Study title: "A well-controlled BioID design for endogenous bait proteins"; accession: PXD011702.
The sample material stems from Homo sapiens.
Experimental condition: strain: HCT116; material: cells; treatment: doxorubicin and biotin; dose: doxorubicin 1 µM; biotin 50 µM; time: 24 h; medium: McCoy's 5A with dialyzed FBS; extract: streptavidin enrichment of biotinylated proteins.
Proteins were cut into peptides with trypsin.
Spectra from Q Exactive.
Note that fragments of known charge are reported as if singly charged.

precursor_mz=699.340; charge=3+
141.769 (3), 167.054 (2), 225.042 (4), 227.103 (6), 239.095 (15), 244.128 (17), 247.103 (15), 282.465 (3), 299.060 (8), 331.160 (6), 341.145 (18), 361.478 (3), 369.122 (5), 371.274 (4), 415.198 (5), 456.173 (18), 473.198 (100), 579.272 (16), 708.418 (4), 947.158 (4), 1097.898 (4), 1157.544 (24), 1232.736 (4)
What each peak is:
ion	m/z
b10	1157.54
b3	341.15
b10^2	579.27
Top candidate: DQPGRQEKMSIYQAMWK
P(correct): 60%
Precursor neutral mass: 2094.998 Da